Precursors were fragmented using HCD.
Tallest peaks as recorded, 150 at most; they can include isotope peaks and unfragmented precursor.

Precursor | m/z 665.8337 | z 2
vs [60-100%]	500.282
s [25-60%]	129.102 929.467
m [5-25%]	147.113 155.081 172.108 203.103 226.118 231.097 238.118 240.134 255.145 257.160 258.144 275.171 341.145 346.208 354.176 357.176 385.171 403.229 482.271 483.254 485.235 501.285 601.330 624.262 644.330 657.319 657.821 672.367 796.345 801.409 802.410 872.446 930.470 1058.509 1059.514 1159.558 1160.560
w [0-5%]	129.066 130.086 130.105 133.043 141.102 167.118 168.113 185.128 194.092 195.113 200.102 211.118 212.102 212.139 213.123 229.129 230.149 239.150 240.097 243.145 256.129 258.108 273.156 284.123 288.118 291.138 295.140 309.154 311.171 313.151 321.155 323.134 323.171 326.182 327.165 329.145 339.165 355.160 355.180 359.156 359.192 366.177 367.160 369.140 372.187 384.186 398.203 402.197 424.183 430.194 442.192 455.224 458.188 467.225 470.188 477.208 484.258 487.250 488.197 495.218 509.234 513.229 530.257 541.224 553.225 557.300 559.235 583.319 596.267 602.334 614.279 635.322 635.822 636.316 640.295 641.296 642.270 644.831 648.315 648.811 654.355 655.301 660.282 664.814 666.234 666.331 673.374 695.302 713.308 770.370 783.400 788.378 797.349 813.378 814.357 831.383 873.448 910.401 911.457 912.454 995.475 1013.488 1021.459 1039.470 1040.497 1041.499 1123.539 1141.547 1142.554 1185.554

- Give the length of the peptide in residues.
  The peptide has 13 residues.

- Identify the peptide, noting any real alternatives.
  [Carbamyl]-KTEGAEATPGAQK (near certain, 99%)

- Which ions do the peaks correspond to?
  129.066 → internal GA
129.102 → y1-H2O
130.086 → y1-NH3
130.105 → y1-H2O iso1
147.113 → y1
155.081 → internal PG
172.108 → b1
200.102 → internal AQ
203.103 → internal TE-CO
226.118 → internal PGA
231.097 → internal TE
240.097 → internal EGA-H2O
255.145 → b2-H2O
256.129 → b2-NH3
257.160 → y2-H2O
258.108 → internal EGA
258.144 → y2-NH3
273.156 → b2
275.171 → y2
288.118 → internal TEG
327.165 → internal ATPG
329.145 → internal GAEA
346.208 → y3
354.176 → internal PGAQ
355.180 → internal PGAQ iso1
359.156 → internal TEGA
384.186 → b3-H2O
385.171 → b3-NH3
402.197 → b3
403.229 → y4
442.192 → b4-NH3
483.254 → y5-NH3
484.258 → y5-NH3 iso1
500.282 → y5
501.285 → y5 iso1
513.229 → b5-NH3
530.257 → b5
583.319 → y6-H2O
601.330 → y6
602.334 → y6 iso1
642.270 → b6-NH3
654.355 → y7-H2O
657.319 → prec-NH3^2
657.821 → prec-NH3^2 iso1
672.367 → y7
673.374 → y7 iso1
713.308 → b7-NH3
783.400 → y8-H2O
801.409 → y8
802.410 → y8 iso1
813.378 → b8-H2O
814.357 → b8-NH3
831.383 → b8
872.446 → y9
873.448 → y9 iso1
911.457 → y10-H2O
912.454 → y10-H2O iso1
929.467 → y10
930.470 → y10 iso1
1039.470 → b11-NH3
1040.497 → y11-H2O
1041.499 → y11-H2O iso1
1058.509 → y11
1059.514 → y11 iso1
1141.547 → y12-H2O
1142.554 → y12-H2O iso1
1159.558 → y12
1160.560 → y12 iso1

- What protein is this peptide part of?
  Gamma-interferon-inducible protein 16 (IFI16, Q16666), residues 116 to 128.

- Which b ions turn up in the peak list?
  b1, b2, b3, b5 and b8.

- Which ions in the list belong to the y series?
  y1, y2, y3, y4, y5, y6, y7, y8, y9, y10, y11 and y12.

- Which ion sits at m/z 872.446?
  The ion y9 gives the peak at m/z 872.446; it corresponds to the last 9 residues (AEATPGAQK), charge 1+.